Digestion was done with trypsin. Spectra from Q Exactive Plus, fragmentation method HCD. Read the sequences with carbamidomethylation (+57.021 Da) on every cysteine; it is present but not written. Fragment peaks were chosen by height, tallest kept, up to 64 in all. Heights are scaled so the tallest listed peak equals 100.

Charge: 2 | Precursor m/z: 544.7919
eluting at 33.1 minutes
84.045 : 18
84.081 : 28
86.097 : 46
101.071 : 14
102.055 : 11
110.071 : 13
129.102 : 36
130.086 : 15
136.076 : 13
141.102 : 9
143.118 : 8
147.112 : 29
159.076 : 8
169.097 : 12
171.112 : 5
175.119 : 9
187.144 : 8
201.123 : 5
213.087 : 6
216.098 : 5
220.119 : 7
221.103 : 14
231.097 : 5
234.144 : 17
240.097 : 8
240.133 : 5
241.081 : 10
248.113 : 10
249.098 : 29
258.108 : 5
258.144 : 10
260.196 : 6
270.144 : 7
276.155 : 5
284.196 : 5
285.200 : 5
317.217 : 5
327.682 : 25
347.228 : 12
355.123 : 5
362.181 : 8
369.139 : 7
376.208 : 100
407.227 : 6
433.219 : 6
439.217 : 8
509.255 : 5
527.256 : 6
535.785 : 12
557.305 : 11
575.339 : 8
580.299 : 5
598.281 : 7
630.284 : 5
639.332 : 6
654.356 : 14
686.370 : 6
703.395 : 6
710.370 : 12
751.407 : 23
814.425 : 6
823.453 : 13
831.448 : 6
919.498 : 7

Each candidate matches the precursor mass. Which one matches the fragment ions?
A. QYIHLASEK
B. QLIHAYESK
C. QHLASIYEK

(C)

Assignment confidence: almost certain
Annotated peaks: Imm-E-18 (84.045), Imm-K-17 (84.081), Imm-L/I (86.097), a1 (101.071), Imm-E (102.055), Imm-H (110.071), y1-18 (129.102), y1-17 (130.086), Imm-Y (136.076), y1 (147.112), b2-18 (248.113), b2-17 (249.098), y2-18 (258.144), y2 (276.155), b3-17 (362.181), b4-17 (433.219), y3 (439.217), prec-18^2 (535.785), y5 (639.332), y6 (710.370), y7 (823.453)